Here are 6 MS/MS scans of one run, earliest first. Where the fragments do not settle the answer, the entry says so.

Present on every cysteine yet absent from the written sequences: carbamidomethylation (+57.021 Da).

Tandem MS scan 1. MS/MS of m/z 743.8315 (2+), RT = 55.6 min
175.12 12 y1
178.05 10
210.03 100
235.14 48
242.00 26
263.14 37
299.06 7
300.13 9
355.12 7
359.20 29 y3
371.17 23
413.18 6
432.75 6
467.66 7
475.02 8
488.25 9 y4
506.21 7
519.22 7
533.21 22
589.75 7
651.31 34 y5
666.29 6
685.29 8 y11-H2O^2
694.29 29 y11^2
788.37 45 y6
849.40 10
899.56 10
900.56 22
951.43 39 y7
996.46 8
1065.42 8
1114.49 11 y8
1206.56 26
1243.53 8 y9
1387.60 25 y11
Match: VGSEYYHYESPR
Probability correct: 99%
Not ruled out: none close
Formula: C67H91N17O22
Precursor mass error: -2.7 ppm
Backbone bonds with an ion: 9 of 11
Termini: one end was not made by the enzyme

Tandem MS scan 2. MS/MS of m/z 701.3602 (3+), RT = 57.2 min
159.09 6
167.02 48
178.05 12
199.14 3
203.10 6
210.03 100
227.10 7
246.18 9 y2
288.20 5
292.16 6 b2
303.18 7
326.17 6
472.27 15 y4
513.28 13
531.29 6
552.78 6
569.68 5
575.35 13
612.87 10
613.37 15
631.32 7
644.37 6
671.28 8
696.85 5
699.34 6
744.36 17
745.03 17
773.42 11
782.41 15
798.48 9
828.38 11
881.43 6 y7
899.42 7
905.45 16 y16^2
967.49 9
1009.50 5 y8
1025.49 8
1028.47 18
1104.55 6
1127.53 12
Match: YKSSLAGEQKQDFFPEVK with an M+1 precursor
Probability correct: 90%
Not ruled out: none close
Formula: C96H145N23O30
Backbone bonds with an ion: 5 of 17

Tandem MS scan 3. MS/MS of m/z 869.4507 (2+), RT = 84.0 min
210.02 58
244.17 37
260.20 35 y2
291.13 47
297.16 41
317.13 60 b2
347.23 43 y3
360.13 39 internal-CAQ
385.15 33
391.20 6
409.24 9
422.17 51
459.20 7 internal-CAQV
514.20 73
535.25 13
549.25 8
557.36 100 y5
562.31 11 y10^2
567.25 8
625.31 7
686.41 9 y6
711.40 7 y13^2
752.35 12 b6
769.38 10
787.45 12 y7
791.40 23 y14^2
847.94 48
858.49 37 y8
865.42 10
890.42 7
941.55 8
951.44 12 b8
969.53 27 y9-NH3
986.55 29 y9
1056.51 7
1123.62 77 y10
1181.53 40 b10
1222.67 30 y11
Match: [+43.0058]-LCAQVHQATEPLSLK
Probability correct: 75%
Not ruled out: anything else - 25%

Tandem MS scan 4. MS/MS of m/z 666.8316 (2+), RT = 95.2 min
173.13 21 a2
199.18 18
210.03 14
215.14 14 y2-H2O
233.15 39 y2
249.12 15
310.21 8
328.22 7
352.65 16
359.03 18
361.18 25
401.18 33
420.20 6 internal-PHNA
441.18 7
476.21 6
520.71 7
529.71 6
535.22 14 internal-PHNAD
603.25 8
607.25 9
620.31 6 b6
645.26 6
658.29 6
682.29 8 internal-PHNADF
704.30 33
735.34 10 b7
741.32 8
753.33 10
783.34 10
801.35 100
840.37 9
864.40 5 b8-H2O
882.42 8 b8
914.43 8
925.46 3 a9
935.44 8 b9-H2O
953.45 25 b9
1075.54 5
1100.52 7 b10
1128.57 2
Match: LSPHNADFAFTL
Probability correct: 90%
Not ruled out: none close
Formula: C62H89N15O18
Precursor mass error: -1.8 ppm
Backbone bonds with an ion: 5 of 11
Termini: one end was not made by the enzyme

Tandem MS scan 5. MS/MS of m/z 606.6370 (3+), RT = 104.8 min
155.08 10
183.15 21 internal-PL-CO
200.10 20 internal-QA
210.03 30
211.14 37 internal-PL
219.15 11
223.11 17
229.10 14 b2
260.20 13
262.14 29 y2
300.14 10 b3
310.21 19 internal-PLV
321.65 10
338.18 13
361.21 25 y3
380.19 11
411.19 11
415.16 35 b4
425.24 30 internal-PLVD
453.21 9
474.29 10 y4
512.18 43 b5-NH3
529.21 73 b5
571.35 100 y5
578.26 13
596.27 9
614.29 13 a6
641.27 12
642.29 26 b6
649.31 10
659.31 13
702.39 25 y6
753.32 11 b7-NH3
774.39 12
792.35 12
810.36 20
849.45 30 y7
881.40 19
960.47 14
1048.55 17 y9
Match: PMADNLQAQFMPLVDK
Probability correct: 99%
Not ruled out: none close
Formula: C80H128N20O24S2
Precursor mass error: +2.2 ppm
Backbone bonds with an ion: 12 of 15

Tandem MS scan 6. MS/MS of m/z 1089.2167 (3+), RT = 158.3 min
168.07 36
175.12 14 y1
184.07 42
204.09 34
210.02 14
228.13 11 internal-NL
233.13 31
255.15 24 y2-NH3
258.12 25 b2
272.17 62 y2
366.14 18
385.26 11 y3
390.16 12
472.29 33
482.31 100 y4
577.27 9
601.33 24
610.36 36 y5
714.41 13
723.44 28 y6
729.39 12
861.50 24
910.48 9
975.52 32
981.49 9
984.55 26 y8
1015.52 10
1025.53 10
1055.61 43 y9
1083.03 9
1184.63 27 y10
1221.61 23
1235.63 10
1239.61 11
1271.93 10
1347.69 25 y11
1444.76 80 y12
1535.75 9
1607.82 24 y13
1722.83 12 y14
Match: AWLQETWVNLAMVDYPYEANFLQPLPR with an M+1 precursor
Probability correct: 95%
Not ruled out: none close
Formula: C154H222N36O41S
Backbone bonds with an ion: 14 of 26

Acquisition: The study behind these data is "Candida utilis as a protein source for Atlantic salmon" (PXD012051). Species of origin: Salmo salar. The sample: material: blood plasma. Digested with trypsin. Spectra were acquired on Q Exactive.